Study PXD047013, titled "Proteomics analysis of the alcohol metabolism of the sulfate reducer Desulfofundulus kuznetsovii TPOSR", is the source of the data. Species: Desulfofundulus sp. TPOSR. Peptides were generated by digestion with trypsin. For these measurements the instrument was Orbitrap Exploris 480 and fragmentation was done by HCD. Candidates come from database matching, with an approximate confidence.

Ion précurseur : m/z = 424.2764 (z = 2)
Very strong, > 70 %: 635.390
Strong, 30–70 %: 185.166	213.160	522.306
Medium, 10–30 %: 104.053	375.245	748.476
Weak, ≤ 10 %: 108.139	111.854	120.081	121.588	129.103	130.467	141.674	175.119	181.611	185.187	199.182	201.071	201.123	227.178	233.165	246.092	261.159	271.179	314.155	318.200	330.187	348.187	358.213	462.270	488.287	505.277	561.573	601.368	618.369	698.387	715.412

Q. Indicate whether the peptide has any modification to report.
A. No, nothing to report.

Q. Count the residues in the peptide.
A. 7 residues long.

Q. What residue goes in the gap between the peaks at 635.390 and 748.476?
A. Here the gap is 113.086, a match for leucine or isoleucine (L/I) with its residue mass of 113.084.

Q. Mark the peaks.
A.
ion	m/z
y1+	175.119
y4+	522.306
y5+	635.390
y5++	318.200
y6+	748.476
b2+	213.160
y2-NH3+	271.179
y3-NH3+	358.213
y4-NH3+	505.277
y5-NH3+	618.369
a2+	185.166
internal-LI-CO	199.182
internal-SL	201.123
internal-LI	227.178
internal-IF-CO	233.165
internal-IF	261.159
imm. F	120.081

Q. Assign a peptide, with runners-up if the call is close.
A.
1. VLIFSLR (confidence 99%)